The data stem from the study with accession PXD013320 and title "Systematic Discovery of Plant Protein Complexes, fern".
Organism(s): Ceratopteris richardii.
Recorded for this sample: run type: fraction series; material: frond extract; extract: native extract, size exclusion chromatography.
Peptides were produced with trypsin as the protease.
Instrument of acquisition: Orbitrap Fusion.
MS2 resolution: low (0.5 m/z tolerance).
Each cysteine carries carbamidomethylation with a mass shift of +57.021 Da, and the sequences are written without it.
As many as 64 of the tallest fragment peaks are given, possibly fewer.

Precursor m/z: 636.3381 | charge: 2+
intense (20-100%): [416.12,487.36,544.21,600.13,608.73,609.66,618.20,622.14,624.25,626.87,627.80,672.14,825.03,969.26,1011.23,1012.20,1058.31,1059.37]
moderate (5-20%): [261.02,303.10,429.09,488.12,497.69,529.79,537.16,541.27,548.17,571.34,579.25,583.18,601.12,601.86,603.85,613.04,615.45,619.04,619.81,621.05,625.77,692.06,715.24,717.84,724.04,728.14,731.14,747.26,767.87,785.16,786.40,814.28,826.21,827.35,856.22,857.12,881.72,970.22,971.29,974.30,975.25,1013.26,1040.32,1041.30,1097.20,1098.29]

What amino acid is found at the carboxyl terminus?
Arginine, written R.

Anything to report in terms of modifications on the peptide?
No reportable modification.

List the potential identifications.
NVSDALQQLQR, probability 99%

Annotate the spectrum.
mz,ion
303.10,y2
544.21,y4
672.14,y5
785.16,y6
971.29,y8
1058.31,y9
529.79,y9^2
579.25,y10^2
600.13,b6
728.14,b7
969.26,b9
1097.20,b10
1040.32,y9-H2O
1041.30,y9-NH3
416.12,y3 or b4
856.22,b8 or y7
626.87,precursor-H2O^2
970.22,b9 isotope
1059.37,y9 isotope
1098.29,b10 isotope

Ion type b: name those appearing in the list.
b6, b7, b9 and b10.